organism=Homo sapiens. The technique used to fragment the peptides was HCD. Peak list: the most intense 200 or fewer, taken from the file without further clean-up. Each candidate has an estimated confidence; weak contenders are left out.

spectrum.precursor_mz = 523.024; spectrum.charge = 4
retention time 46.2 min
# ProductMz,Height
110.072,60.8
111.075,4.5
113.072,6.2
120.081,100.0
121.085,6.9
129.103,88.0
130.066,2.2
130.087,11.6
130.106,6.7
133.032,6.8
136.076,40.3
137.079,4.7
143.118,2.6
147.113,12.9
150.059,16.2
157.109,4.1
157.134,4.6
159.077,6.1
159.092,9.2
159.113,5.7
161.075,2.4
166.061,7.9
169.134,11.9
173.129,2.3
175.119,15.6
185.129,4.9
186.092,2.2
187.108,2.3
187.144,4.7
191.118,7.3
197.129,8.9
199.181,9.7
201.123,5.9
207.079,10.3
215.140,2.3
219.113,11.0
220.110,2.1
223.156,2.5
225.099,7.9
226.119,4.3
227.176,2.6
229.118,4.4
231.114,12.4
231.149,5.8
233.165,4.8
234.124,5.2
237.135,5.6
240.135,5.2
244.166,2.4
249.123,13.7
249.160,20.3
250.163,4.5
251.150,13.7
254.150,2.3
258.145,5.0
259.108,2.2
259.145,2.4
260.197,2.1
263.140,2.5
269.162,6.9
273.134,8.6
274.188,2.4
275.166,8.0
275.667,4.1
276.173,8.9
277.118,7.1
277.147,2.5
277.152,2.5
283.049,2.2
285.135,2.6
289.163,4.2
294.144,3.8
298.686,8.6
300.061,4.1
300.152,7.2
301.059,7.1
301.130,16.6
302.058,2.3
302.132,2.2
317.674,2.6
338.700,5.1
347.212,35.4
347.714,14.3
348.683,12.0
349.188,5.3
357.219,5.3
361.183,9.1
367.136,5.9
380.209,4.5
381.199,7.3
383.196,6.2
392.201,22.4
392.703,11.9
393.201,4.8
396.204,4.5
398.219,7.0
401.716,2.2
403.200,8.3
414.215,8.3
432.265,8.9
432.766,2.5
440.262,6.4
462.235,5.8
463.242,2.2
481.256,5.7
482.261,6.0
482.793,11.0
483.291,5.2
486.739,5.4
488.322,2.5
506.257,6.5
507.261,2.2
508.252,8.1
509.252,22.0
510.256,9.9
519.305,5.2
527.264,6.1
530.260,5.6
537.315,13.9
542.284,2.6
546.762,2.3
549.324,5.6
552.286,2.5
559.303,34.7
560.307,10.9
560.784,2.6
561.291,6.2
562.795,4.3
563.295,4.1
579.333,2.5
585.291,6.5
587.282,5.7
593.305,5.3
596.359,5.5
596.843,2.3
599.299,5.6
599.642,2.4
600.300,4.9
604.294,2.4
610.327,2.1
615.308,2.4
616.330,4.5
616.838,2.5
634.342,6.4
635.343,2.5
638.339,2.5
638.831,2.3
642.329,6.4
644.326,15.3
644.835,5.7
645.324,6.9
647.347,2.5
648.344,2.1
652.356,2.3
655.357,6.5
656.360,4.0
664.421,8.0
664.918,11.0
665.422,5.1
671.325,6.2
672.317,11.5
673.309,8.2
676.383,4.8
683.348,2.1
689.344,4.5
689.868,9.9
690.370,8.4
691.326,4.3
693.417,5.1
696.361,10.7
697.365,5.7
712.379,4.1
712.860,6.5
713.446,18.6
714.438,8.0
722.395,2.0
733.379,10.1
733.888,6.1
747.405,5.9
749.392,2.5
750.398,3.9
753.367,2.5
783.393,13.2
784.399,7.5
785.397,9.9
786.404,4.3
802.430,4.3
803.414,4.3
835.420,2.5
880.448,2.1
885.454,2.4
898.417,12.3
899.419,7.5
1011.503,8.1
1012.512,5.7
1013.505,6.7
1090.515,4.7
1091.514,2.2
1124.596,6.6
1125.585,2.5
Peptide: FKEFIHYLLDSHRPVGM (confidence 99%)
Chemical formula: C98H145N25O24S; Calculated monoisotopic mass: 2088.0615 Da; Matched intensity: 35%; Observed mass: 2088.067 Da
Labelled peaks: 110.072 -> imm. H | 111.075 -> imm. H+i | 120.081 -> imm. F | 121.085 -> imm. F+i | 136.076 -> imm. Y | 137.079 -> imm. Y+i | 150.059 -> y1 | 207.079 -> y2 | 254.150 -> PVG internal | 276.173 -> b2 | 348.683 -> y6^2 | 349.188 -> y6^2+i | 381.199 -> SHR internal | 383.196 -> y7-H2O^2 | 392.201 -> y7^2 | 392.703 -> y7^2+i | 393.201 -> y7^2+2i | 398.219 -> FIH internal | 401.716 -> b6^2 | 403.200 -> y4 | 414.215 -> IHY internal | 506.257 -> y9^2 | 527.264 -> EFIH internal | 542.284 -> y5-NH3 | 552.286 -> b4 | 559.303 -> y5 | 560.307 -> y5+i | 562.795 -> y10^2 | 563.295 -> y10^2+i | 644.326 -> y11^2 | 647.347 -> b16^3 | 696.361 -> y6 | 697.365 -> y6+i | 712.860 -> y12^2 | 783.393 -> y7 | 784.399 -> y7+i | 785.397 -> b6-NH3 | 786.404 -> b6-NH3+i | 802.430 -> b6 | 835.420 -> b13-NH3^2 | 898.417 -> y8 | 899.419 -> y8+i | 1011.503 -> y9 | 1012.512 -> y9+i | 1124.596 -> y10